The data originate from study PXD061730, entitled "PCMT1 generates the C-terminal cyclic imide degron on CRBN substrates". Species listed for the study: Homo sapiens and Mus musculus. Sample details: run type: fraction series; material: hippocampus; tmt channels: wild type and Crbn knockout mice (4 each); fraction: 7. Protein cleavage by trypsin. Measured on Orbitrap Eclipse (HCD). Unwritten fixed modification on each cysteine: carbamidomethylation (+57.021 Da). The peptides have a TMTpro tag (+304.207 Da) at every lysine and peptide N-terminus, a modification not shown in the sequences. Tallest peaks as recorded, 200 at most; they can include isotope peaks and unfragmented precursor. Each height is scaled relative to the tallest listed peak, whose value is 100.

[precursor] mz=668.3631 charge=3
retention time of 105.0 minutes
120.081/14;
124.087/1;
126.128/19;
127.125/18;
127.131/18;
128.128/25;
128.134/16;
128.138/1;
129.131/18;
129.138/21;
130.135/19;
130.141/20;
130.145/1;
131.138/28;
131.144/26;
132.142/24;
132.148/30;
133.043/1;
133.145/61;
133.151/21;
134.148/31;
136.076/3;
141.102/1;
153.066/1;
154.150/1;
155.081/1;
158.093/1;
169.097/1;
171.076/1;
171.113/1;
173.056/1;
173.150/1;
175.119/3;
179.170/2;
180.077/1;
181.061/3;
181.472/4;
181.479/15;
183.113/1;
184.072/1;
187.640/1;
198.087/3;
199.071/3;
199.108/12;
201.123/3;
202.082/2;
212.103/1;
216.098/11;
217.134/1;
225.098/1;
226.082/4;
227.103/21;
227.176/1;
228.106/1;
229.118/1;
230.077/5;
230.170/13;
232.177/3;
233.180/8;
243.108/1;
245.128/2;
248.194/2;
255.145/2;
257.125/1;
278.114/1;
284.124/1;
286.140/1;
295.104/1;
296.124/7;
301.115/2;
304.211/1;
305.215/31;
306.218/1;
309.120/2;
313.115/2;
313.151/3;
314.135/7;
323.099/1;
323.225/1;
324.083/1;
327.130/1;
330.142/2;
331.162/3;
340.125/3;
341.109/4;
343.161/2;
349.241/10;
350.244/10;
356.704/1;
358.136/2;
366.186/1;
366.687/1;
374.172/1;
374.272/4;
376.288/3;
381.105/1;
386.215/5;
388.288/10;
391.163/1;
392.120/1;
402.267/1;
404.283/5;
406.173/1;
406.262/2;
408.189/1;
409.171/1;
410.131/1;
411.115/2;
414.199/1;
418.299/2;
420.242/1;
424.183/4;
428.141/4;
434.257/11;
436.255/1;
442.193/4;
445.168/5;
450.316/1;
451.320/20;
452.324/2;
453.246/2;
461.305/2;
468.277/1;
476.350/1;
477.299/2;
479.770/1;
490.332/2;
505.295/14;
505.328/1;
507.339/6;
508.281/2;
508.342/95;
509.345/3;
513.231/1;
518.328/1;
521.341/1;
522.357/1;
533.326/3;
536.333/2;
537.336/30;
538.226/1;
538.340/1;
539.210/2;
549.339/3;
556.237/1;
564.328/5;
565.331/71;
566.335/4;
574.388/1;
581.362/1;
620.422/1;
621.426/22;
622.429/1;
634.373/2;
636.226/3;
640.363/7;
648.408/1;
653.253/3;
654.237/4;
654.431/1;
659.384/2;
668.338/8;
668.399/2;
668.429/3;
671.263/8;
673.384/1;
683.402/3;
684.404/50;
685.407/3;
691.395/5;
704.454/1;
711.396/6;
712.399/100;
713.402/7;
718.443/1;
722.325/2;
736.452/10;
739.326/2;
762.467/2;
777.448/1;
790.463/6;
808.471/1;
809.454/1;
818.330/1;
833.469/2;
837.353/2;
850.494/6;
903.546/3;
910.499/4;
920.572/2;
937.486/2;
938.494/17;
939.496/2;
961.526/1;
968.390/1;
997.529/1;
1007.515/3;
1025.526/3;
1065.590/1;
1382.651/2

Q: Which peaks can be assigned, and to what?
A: [(451.32, "y(1)+"), (508.34, "y(2)+"), (621.43, "y(3)+"), (736.45, "y(4)+"), (850.49, "y(5)+"), (1065.59, "y(7)+"), (402.27, "b(1)+"), (565.33, "b(2)+"), (712.40, "b(3)+"), (809.45, "b(4)+"), (938.49, "b(5)+"), (1025.53, "b(6)+"), (1382.65, "b(9)+"), (490.33, "y(2)-H2O+"), (718.44, "y(4)-H2O+"), (833.47, "y(5)-NH3+"), (961.53, "y(6)-NH3+"), (1007.52, "b(6)-H2O+"), (374.27, "a(1)+"), (537.34, "a(2)+"), (684.40, "a(3)+"), (910.50, "a(5)+"), (997.53, "a(6)+"), (171.11, "internal IG"), (198.09, "internal SQ-H2O"), (199.11, "internal PE-CO"), (201.12, "internal DI-CO"), (202.08, "internal ND-CO"), (216.10, "internal SQ"), (217.13, "internal FP-CO"), (227.10, "internal PE"), (229.12, "internal DI"), (230.08, "internal ND"), (243.11, "internal QN"), (245.13, "internal FP"), (286.14, "internal DIG"), (296.12, "internal PES-H2O"), (314.14, "internal PES"), (330.14, "internal SQN"), (343.16, "internal NDI"), (358.14, "internal QND"), (374.17, "internal FPE"), (408.19, "internal YFP"), (442.19, "internal PESQ"), (445.17, "internal SQND"), (556.24, "internal PESQN"), (671.26, "internal PESQND"), (120.08, "imm F"), (136.08, "imm Y"), (305.22, "cleaved tag"), (126.13, "reporter ion"), (127.13, "reporter ion"), (127.13, "reporter ion"), (128.13, "reporter ion"), (128.13, "reporter ion"), (128.14, "reporter ion"), (129.13, "reporter ion"), (129.14, "reporter ion"), (130.14, "reporter ion"), (130.14, "reporter ion"), (130.15, "reporter ion"), (131.14, "reporter ion"), (131.14, "reporter ion"), (132.14, "reporter ion"), (132.15, "reporter ion"), (133.15, "reporter ion"), (133.15, "reporter ion"), (134.15, "reporter ion"), (228.11, "internal PE 13C"), (306.22, "cleaved tag 13C"), (452.32, "y(1)+ 13C"), (509.35, "y(2)+ 13C"), (538.34, "a(2)+ 13C"), (566.34, "b(2)+ 13C"), (622.43, "y(3)+ 13C"), (685.41, "a(3)+ 13C"), (713.40, "b(3)+ 13C"), (939.50, "b(5)+ 13C")]

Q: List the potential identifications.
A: PYFPESQNDIGK
How sure: 99%
Alternatives: none in contention

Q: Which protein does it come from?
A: Ankyrin-3 (Ank3, G5E8K5, Mus musculus), residues 1850 to 1861.

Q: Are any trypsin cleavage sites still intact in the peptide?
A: No.

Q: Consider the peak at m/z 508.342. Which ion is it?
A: Peak at m/z 508.342, assigned y(2)+: the last 2 residues (GK), charge 1+.